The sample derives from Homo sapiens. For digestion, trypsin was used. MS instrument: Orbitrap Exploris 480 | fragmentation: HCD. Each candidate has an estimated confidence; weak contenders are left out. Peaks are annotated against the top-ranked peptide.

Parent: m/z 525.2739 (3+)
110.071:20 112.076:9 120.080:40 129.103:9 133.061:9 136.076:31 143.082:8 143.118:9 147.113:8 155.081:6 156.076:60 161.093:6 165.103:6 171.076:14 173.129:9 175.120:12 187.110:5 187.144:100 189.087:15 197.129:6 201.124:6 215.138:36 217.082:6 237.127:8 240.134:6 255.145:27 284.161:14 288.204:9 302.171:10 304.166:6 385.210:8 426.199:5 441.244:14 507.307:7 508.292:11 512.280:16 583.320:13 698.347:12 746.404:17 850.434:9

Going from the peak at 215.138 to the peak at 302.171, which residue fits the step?
The step is 87.033; serine (S) has residue mass 87.032 and matches it.

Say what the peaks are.
mz,ion
156.076,y1
255.145,y2
441.244,y4
512.280,y5
583.320,y6
698.347,y7
215.138,b2
302.171,b3
197.129,b2-H2O
284.161,b3-H2O
385.210,b4-H2O
187.144,a2
143.082,AA internal
161.093,ST-CO internal
171.076,ST-H2O internal
173.129,LS-CO internal
189.087,ST internal
201.124,LS internal
217.082,TD internal
110.071,immonium H

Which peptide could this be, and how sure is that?
1. TLSTIATSTDAASVVH (firm)

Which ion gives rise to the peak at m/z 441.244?
m/z: 441.244 | Ion: y4 | Description: the last 4 residues (SVVH), charge 1+